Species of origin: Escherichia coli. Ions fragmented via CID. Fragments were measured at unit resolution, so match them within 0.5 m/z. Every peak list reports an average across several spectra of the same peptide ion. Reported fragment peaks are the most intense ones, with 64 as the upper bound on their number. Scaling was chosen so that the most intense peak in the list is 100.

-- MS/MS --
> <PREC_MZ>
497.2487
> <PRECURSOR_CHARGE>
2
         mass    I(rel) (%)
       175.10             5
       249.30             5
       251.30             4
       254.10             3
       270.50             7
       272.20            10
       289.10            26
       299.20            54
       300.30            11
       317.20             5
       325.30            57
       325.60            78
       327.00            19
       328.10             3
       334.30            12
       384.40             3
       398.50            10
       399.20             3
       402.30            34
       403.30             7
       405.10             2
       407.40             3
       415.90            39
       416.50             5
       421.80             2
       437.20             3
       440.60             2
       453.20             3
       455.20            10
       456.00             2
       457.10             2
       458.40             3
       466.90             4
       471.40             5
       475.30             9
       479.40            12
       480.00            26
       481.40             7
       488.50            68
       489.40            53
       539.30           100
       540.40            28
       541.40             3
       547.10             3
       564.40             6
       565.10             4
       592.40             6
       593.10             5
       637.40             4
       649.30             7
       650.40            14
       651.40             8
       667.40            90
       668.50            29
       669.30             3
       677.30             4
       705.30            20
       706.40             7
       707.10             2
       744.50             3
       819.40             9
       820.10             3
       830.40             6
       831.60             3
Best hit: YYQHLNR
Confidence: confident
Elemental formula: C45H64N14O12
Matched intensity: 62%
Backbone bonds with an ion: 6 of 6
From protein: Acyl-coenzyme A dehydrogenase (fadE, Q47146)
Position in protein: 575-581
Organism: Escherichia coli
Ions assigned:
175.10	y1 +R
289.10	y2 +N
402.30	y3 +L
539.30	y4 +H
667.40	y5 +Q
334.30	y5++
830.40	y6 +Y
415.90	y6++
327.00	b2 +YY
455.20	b3 +Q
592.40	b4 +H
705.30	b5 +L
819.40	b6 +N
272.20	y2-NH3
650.40	y5-NH3
437.20	b3-H2O
299.20	a2
677.30	a5
488.50	p-H2O++
403.30	y3 M+1
540.40	y4 M+1
651.40	y5-NH3 M+1
668.50	y5 M+1
706.40	b5 M+1
831.60	y6 M+1